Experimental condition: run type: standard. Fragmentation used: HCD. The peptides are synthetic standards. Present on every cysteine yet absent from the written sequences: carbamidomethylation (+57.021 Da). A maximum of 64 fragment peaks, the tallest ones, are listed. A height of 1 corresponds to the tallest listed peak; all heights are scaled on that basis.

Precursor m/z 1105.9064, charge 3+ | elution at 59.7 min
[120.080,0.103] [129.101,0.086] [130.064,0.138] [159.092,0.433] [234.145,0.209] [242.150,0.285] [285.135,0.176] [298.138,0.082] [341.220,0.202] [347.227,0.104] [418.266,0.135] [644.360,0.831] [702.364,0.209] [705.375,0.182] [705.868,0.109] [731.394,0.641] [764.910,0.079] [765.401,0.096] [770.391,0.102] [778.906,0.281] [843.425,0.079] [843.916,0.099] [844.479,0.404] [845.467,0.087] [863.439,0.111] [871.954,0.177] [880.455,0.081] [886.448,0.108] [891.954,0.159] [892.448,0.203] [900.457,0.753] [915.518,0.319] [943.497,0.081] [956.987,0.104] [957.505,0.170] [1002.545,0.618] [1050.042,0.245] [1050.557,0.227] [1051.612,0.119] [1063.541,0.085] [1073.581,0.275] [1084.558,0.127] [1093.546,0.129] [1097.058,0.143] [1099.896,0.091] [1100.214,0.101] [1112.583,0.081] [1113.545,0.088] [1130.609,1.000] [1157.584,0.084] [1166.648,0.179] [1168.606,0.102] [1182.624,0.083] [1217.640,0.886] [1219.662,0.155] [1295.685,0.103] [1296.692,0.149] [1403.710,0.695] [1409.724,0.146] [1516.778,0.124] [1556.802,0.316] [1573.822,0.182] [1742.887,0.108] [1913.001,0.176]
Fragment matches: {"234.15": "y2 +SK", "347.23": "y3 +L", "418.27": "y4 +A", "644.36": "y6 +PE", "731.39": "y7 +S", "844.48": "y8 +L", "915.52": "y9 +A", "1002.55": "y10 +S", "1073.58": "y11 +A", "1130.61": "y12 +G", "1217.64": "y13 +S", "1403.71": "y14 +W", "702.36": "y14++", "1516.78": "y15 +I", "1573.82": "y16 +G", "880.46": "y17++ +W", "242.15": "b2 +LQ", "341.22": "b3 +V", "1051.61": "b9", "1166.65": "b10 +D", "1295.69": "b11 +E", "1409.72": "b12 +N", "705.38": "b12++", "1556.80": "b13 +F", "778.91": "b13++", "1742.89": "b14 +W", "871.95": "b14++", "900.46": "b15++ +G", "1913.00": "b16 +I", "956.99": "b16++", "1050.04": "b17++ +W", "1093.55": "b18++ +S", "1157.58": "b20++ +GA", "129.10": "y1-H2O", "1112.58": "y12-H2O", "770.39": "b13-NH3++", "863.44": "b14-NH3++", "891.95": "b15-NH3++", "1084.56": "b18-H2O++", "1113.55": "b19-NH3++", "1099.90": "parent-H2O+++", "1100.21": "parent-NH3+++", "298.14": "int PEA", "120.08": "F immonium", "159.09": "W immonium", "892.45": "b15-NH3++ isotope", "1296.69": "b11 isotope"}
Peptide: LQVLDLRNVDENFWGIWSGASALSPEALSK [99%]
Mods: none; Chemical formula: C150H231N39O46; Calculated monoisotopic mass: 3314.6935 Da; Explained intensity: 86%; Stretches of unproven order: L1-Q2, L4-V9, P25-E26, S29-K30